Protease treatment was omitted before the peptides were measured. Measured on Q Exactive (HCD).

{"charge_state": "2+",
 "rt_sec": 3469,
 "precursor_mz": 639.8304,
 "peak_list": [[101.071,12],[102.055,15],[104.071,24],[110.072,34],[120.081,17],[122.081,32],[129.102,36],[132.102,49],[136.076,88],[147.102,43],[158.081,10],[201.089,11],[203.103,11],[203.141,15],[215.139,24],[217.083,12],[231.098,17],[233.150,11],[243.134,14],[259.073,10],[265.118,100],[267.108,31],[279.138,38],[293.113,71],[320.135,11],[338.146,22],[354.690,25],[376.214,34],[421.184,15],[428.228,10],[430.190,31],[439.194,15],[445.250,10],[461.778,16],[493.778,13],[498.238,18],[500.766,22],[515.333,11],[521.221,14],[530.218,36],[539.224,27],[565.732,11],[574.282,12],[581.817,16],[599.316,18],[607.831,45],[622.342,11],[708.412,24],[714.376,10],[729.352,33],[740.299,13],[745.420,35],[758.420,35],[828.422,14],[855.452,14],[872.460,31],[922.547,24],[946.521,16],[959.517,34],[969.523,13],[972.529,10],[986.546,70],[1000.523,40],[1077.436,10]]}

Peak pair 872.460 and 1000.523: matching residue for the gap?
gap=128.063; residue=glutamine (Q); residue mass=128.059

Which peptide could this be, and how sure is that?
YEPRVINQM(+15.99)L - secure

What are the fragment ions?
132.102 [y1]; 279.138 [y2]; 445.250 [y7^2]; 986.546 [y8]; 493.778 [y8^2]; 293.113 [b2]; 758.420 [b6]; 872.460 [b7]; 1000.523 [b8]; 500.766 [b8^2]; 574.282 [b9^2]; 215.139 [y2-CH4SO]; 922.547 [y8-CH4SO]; 969.523 [y8-NH3]; 461.778 [y8-CH4SO^2]; 265.118 [a2]; 972.529 [a8]; 607.831 [precursor-CH4SO^2]; 708.412 [int PRVINQ]; 101.071 [imm. Q]; 102.055 [imm. E]; 136.076 [imm. Y]

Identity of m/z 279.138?
Assignment for m/z 279.138: y2, i.e. the last 2 residues (ML), charge 1+.